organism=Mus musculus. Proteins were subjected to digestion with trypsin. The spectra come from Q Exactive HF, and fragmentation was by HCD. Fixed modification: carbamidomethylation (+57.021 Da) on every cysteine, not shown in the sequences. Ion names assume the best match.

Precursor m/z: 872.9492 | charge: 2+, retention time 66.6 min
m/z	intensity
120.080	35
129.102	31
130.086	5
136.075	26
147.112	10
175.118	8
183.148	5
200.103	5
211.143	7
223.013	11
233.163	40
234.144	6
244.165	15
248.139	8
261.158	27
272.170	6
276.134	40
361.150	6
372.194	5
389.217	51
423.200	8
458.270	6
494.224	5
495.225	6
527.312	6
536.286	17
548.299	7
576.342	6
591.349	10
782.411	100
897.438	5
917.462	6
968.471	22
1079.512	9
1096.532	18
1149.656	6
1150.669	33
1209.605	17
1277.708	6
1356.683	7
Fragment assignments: {"y1 +K": 147.112, "y2 +S": 234.144, "y5 +NSL": 548.299, "y7 +PH": 782.411, "y8 +D": 897.438, "y9 +A": 968.471, "y10 +Q": 1096.532, "y11 +L": 1209.605, "y12 +F": 1356.683, "b2 +LF": 261.158, "b3 +Q": 389.217, "b4 +F": 536.286, "y1-H2O": 129.102, "y1-NH3": 130.086, "y10-NH3": 1079.512, "b3-NH3": 372.194, "a2": 233.163, "internal-QA": 200.103, "internal-FQ-CO": 248.139, "internal-FQ": 276.134, "internal-FQF": 423.200, "imm. F": 120.080}
Leading candidate: LFQFLQADPHNSLSK (confident, 99%)
Modified residues: none
Chemical formula: C80H121N21O23
Monoisotopic mass: 1743.8944 Da
Matched intensity: 73%
Cleavages seen: 10 of 14
Protein match: Enhancer of mRNA-decapping protein 4 (Edc4, Q3UJB9)
Taxon: Mus musculus
Observed mass: 1743.884 Da